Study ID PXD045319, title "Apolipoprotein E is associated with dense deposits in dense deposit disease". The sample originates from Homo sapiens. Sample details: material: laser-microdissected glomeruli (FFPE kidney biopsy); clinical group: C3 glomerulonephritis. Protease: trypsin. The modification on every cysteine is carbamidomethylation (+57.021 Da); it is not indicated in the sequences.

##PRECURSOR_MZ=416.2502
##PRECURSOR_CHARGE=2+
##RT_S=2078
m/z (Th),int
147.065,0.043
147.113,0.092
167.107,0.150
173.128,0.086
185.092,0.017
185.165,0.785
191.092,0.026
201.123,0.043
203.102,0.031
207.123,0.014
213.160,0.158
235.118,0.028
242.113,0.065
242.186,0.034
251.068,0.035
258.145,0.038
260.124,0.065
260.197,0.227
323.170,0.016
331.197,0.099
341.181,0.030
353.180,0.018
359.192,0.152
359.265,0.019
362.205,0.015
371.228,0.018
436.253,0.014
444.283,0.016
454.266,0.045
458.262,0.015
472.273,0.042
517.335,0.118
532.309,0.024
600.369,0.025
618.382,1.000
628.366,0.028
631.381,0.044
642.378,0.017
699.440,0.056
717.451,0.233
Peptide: VTGLKEGK (prob. 55%); or SLVGLGGTK (prob. 10%); or other (prob. 35%)
More than one sequence is compatible with the scan.
Measured neutral mass: 830.486 Da
Fragment assignments for the leading candidate:
y1+: 147.11
y6+: 631.38
b2+: 201.12
b3+: 258.15
b4+: 371.23
b6+: 628.37
a2+: 173.13
a6+: 600.37